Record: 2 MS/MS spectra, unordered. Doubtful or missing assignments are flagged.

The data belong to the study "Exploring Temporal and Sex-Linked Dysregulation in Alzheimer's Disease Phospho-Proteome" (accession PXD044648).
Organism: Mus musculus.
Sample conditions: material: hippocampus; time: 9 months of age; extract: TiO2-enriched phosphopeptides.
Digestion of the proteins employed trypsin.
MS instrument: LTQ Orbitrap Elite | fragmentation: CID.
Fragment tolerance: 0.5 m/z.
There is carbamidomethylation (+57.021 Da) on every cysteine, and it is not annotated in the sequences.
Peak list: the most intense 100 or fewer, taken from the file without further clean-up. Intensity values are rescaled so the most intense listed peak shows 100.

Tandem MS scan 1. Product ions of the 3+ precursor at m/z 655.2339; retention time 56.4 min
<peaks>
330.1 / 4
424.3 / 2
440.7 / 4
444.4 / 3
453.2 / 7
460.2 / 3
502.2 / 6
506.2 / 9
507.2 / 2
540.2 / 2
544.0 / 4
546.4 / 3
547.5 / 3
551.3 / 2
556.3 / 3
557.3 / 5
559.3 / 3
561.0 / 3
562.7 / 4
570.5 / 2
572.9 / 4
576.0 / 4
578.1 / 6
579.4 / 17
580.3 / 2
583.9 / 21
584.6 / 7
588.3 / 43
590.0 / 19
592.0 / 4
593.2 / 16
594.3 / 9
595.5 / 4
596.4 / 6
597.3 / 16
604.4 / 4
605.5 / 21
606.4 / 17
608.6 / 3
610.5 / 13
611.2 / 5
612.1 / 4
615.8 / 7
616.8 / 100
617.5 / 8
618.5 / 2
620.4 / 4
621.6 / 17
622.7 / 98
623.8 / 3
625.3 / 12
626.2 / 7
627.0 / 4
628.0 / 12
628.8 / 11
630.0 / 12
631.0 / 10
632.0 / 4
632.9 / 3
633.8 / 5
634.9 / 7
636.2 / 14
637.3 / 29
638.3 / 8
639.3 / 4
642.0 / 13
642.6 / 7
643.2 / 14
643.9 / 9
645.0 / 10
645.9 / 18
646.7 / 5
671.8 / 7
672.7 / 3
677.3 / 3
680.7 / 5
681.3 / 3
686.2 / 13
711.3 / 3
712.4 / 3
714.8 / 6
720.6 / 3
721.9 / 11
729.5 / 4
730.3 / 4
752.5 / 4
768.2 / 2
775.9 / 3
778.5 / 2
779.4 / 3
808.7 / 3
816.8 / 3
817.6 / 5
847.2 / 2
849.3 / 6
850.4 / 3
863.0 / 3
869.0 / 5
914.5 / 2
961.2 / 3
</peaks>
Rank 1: T[Phospho]HS[Phospho]TSSSIGS[Phospho]GESPFSR
Reliability: very weak, 35%
Next best: THSTSS[Phospho]S[Phospho]IGS[Phospho]GESPFSR - very weak, 15%; T[Phospho]HSTS[Phospho]SSIGS[Phospho]GESPFSR - very weak, 10%; T[Phospho]HST[Phospho]SSSIGS[Phospho]GESPFSR - very weak, 10%
Peaks accounted for (first sequence):
y4+: 506.2
y4+ iso1: 507.2
y5+ or b10++: 593.2
b11++: 621.6
p-H3PO4+++: 622.7
y12++: 645.9
b12++: 686.2
y7+: 779.4
b8+: 961.2

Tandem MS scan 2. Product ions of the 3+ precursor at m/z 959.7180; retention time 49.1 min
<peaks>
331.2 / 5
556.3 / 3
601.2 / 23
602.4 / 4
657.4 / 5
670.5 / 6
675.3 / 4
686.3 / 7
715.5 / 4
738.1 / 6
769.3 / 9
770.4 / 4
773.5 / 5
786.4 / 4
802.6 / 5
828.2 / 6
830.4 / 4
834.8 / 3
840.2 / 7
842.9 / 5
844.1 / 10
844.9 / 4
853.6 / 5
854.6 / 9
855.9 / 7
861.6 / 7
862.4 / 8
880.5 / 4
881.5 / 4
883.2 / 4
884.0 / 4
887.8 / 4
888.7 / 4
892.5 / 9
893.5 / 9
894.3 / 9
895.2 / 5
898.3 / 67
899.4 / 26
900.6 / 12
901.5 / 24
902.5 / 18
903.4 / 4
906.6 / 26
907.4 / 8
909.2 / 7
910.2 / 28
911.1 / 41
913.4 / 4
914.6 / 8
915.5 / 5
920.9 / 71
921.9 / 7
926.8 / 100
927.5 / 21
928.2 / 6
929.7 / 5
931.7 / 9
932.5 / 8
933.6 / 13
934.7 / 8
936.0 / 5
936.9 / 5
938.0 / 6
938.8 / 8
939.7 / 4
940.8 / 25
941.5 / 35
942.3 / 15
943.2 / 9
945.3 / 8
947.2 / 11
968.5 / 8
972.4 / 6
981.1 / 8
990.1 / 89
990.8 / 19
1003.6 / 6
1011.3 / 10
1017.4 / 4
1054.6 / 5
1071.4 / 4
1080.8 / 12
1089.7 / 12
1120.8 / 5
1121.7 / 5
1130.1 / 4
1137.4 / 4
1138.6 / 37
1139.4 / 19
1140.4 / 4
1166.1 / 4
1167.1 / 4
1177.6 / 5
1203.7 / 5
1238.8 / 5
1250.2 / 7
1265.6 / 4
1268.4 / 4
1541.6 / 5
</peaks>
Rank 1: EAAEAEPAEPSS[Phospho]PAAEAEGASASSTSS[Phospho]PK as its M+1 isotope
Reliability: very weak, 15%
Next best: EAAEAEPAEPSS[Phospho]PAAEAEGASASSTS[Phospho]SPK as its M+1 isotope - very weak, 10%; EAAEAEPAEPS[Phospho]SPAAEAEGASASSTSS[Phospho]PK as its M+1 isotope - very weak, 10%; EAAEAEPAEPSSPAAEAEGAS[Phospho]ASS[Phospho]TSSPK as its M+1 isotope - very weak, 10%
Peaks accounted for (first sequence):
b6+: 601.2
b6+ iso1: 602.4
y7-H3PO4+: 675.3
b8+: 769.3
b8+ iso1: 770.4
y8+: 844.1
y19-H3PO4++: 892.5
b9+: 898.3
b9+ iso1: 899.4
y9-H2O+: 913.4
p-H3PO4+++: 926.8
b19++: 938.0
y19++: 941.5
y20++: 990.1
y22++ or y23-H3PO4++: 1089.7
y23++: 1138.6